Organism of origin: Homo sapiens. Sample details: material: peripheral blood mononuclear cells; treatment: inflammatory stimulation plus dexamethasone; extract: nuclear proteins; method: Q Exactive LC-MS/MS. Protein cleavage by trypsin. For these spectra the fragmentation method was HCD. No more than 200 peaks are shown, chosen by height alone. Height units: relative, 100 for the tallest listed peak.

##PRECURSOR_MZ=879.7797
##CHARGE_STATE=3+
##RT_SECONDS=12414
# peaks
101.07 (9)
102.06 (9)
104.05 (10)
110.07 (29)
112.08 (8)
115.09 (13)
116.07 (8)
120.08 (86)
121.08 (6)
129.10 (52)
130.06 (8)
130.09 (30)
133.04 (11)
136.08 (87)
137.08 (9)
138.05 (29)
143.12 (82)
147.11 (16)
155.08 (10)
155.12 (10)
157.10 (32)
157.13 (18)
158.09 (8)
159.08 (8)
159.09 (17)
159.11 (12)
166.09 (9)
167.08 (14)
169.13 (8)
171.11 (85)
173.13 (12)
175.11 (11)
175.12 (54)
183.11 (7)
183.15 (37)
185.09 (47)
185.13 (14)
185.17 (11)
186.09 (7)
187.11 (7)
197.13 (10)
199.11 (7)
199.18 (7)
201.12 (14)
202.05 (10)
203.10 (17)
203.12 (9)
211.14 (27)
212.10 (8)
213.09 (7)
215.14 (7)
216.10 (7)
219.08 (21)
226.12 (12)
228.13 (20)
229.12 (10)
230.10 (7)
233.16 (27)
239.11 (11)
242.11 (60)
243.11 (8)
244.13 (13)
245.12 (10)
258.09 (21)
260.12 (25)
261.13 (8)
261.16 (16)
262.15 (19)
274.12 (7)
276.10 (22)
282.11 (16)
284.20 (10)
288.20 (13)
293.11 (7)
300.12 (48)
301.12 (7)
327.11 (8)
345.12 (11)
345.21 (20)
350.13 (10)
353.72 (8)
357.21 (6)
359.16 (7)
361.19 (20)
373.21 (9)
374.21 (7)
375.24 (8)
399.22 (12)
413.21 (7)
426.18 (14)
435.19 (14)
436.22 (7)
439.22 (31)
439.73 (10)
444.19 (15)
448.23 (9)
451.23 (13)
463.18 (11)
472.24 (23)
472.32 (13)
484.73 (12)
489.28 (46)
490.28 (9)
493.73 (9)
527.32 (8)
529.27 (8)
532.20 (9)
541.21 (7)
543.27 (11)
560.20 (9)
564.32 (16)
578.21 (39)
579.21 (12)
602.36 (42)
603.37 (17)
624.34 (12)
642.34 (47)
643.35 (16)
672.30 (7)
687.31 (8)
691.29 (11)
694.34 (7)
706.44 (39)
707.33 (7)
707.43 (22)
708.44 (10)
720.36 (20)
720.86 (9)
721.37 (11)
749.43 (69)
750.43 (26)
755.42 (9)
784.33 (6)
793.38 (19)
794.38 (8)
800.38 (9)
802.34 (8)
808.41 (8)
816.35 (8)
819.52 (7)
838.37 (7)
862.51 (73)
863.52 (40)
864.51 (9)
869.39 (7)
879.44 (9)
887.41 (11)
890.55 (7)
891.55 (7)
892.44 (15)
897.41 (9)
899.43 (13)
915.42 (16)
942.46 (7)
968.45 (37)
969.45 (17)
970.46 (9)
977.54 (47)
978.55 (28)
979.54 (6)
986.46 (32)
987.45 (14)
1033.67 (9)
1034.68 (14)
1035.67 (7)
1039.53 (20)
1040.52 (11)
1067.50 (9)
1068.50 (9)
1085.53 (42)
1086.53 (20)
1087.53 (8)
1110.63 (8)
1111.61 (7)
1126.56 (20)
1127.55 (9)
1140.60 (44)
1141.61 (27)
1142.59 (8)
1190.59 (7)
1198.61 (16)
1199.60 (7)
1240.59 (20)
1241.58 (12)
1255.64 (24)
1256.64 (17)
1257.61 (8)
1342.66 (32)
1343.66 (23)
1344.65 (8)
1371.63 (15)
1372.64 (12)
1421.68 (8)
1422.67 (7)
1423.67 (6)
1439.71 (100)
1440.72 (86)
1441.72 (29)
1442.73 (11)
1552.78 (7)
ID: VALDKDPC(cam)SVLPSDYDLFINLSR, probability 99%
Mods: carbamidomethylation on C8
Elemental formula: C117H185N29O38S
Mass error: +0.6 ppm
Bonds covered: 20 of 22
Organism: Homo sapiens
Measured neutral mass: 2636.317 Da
Residues whose order the peaks leave open: V1-A2, P7-C8
Peak identities: 1439.71 = y12; 136.08 = imm. Y; 1440.72 = y12+i; 120.08 = imm. F; 171.11 = b2; 143.12 = a2; 862.51 = y7; 749.43 = y6; 175.12 = y1; 300.12 = internal PSD; 185.09 = internal PS; 977.54 = y8; 642.34 = b6; 489.28 = y4; 1140.60 = y9; 602.36 = y5; 1085.53 = b10; 863.52 = y7+i; 578.21 = internal PSDYD; 183.15 = internal LP-CO; 968.45 = b9-H2O; 1342.66 = y11; 986.46 = b9; 157.10 = internal PS-CO; 1441.72 = y12+2i; 978.55 = y8+i; 211.14 = internal LP; 1141.61 = y9+i; 233.16 = internal LF-CO; 750.43 = y6+i; 1255.64 = y10; 1343.66 = y11+i; 258.09 = internal PC(cam); 720.36 = y12²⁺; 1086.53 = b10+i; 228.13 = internal IN; 262.15 = y2; 157.13 = internal AL-CO; 1256.64 = y10+i; 969.45 = b9-H2O+i; 603.37 = y5+i; 282.11 = internal PSD-H2O; 643.35 = b6+i; 1198.61 = b11; 261.16 = internal LF; 201.12 = internal LS; 185.13 = internal AL; 987.45 = b9+i; 167.08 = internal PS-H2O; 899.43 = b8; 244.13 = internal DK; 159.11 = internal SV-CO; 173.13 = internal LS-CO; 624.34 = b6-H2O; 579.21 = internal PSDYD+i; 399.22 = b4; 484.73 = b9-H2O²⁺; 543.27 = b10²⁺; 1442.73 = y12+3i; 691.29 = internal PSDYDL; 345.12 = internal PC(cam)S; 133.04 = imm. C(cam); 463.18 = internal PSDY; 229.12 = internal LD; 284.20 = b3; 245.12 = y2-NH3; 137.08 = imm. Y+i; 490.28 = y4+i; 720.86 = y12²⁺+i; 493.73 = b9²⁺; 527.32 = b5; 327.11 = internal PC(cam)S-H2O; 1344.65 = y11+2i; 375.24 = y3; 158.09 = y1-NH3; 187.11 = internal SV; 213.09 = internal DP; 183.11 = internal LS-H2O; 1552.78 = y13; 186.09 = internal PS+i; 301.12 = internal PSD+i; 413.21 = internal LPSD; 230.10 = internal PC(cam)-CO; 359.16 = internal DKD; 357.21 = internal LDK; 121.08 = imm. F+i